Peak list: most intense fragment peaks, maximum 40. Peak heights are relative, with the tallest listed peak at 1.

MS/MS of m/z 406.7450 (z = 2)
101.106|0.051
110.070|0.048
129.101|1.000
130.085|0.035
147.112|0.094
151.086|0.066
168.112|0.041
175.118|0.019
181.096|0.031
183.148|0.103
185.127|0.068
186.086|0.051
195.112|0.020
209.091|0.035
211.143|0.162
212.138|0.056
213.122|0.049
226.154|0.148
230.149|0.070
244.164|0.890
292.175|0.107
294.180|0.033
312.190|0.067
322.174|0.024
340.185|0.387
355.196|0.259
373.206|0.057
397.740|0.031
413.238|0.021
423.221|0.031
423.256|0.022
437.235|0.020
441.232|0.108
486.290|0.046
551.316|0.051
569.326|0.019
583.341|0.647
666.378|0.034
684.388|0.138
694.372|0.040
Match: KTPLEPK (prob. 0.99)
PTMs: none
Calculated mass: 811.4804 Da
Error: -6.0 ppm
Bonds covered: 6 of 6
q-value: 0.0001
Source protein: N-acetylmuramoyl-L-alanine amidase (Fjoh_4585, A5FB32)
Location: 304-310
Organism: Flavobacterium johnsoniae
Measured neutral mass: 811.475 Da
Annotated peaks: a1 = 101.106 | y1-H2O = 129.101 | y1-NH3 = 130.085 | y1 = 147.112 | int PL-CO = 183.148 | int PL = 211.143 | b2-H2O = 212.138 | b2-NH3 = 213.122 | y2-H2O = 226.154 | b2 = 230.149 | y2 = 244.164 | y5++ = 292.175 | int TPL-H2O = 294.180 | int TPL = 312.190 | int PLE-H2O = 322.174 | int PLE = 340.185 | y3-H2O = 355.196 | y3 = 373.206 | precursor-H2O++ = 397.740 | b4-NH3 = 423.256 | int PLEP = 437.235 | int TPLE = 441.232 | y4 = 486.290 | b5-H2O = 551.316 | b5 = 569.326 | y5 = 583.341 | b6 = 666.378 | y6 = 684.388

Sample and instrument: Species of origin: Flavobacterium johnsoniae UW101. Sample conditions: strain: UW101; material: soluble fraction; extract: SDS-PAGE gel bands, trypsin digest. Protease: trypsin. Tandem mass spectra were obtained on Orbitrap Fusion Lumos.